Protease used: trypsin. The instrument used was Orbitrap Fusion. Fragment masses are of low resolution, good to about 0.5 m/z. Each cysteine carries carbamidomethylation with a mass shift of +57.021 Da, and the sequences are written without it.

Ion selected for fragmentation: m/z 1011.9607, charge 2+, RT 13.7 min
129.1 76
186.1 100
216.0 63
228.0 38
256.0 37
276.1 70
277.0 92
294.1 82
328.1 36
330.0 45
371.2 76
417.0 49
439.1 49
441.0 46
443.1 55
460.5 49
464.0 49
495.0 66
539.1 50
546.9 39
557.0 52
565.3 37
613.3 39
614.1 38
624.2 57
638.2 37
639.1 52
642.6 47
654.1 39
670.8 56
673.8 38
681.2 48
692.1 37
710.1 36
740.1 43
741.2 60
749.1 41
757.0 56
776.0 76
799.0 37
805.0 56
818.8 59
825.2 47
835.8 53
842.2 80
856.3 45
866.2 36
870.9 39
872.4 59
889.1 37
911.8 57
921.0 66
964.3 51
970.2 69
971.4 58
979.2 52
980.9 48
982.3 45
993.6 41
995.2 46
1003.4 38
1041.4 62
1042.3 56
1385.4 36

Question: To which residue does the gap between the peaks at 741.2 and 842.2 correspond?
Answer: For a gap of 101.0, the match is threonine (T), with residue mass 101.0.

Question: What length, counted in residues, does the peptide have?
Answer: Peptide length = 24 residues.

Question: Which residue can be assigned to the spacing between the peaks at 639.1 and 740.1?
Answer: The residue mass of threonine (T) is 101.0, which matches the gap of 101.0.

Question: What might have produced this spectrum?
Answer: GKPSADGGATGAAGNATGSGGSQF (prob. 0.99)

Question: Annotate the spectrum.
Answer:
* 186.1 = b2
* 276.1 = y2-18
* 294.1 = y2
* 441.0 = b5
* 495.0 = y5
* 539.1 = b6-17
* 613.3 = b7
* 639.1 = y7
* 740.1 = y8
* 741.2 = b9
* 825.2 = b10-17
* 842.2 = b10
* 970.2 = b12
* 982.3 = y11
* 1041.4 = b13

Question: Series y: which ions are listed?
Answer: y2, y5, y7, y8 and y11.

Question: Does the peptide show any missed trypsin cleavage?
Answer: It has none.

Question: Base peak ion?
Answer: m/z 186.1: b2, the first 2 residues (GK), charge 1+.